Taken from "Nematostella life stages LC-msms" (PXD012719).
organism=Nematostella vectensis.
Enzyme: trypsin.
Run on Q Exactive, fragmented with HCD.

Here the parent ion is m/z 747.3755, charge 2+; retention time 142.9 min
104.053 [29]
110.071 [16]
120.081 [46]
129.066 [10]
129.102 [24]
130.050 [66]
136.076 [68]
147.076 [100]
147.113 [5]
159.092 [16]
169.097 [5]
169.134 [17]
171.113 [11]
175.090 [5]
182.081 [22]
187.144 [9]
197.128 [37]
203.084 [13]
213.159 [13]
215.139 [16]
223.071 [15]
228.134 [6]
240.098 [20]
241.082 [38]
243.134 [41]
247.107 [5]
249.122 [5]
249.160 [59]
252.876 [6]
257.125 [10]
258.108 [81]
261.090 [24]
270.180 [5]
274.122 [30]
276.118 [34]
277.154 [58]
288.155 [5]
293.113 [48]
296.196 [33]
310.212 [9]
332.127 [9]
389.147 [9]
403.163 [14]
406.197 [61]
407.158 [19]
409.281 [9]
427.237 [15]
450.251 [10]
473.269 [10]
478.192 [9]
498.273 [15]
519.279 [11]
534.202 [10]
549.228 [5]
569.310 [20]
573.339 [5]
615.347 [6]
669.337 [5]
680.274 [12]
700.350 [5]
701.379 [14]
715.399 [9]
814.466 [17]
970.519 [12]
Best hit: LYELPVVMAAMEQ (secure, 99%)
Mods: none; Elemental formula: C67H108N14O20S2; Precursor mass error: +3.9 ppm; Share of listed intensity explained: 74%; Backbone bonds with an ion: 10 of 12; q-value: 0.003; Source protein: Perilipin (NEMVEDRAFT_v1g237612, A7SZB9); Location: 30-42; Species: Nematostella vectensis; Precursor neutral mass: 1492.736 Da; Termini: one end was not made by the enzyme
Matched peaks: immonium M at 104.053; y1-H2O at 129.066; y1-NH3 at 130.050; immonium Y at 136.076; y1 at 147.076; internal PV-CO at 169.134; internal MA-CO at 175.090; internal PV at 197.128; internal MA at 203.084; internal EL-CO at 215.139; internal EL at 243.134; a2 at 249.160; y2-H2O at 258.108; internal ME at 261.090; internal MAA at 274.122; y2 at 276.118; b2 at 277.154; internal YE at 293.113; internal PVV at 296.196; internal LPV at 310.212; internal AME at 332.127; y3-H2O at 389.147; internal AAME at 403.163; b3 at 406.197; y3 at 407.158; internal LPVV at 409.281; internal PVVM at 427.237; y4 at 478.192; internal PVVMA at 498.273; b4 at 519.279; y5 at 549.228; internal PVVMAA at 569.310; y6 at 680.274; b6 at 715.399; b7 at 814.466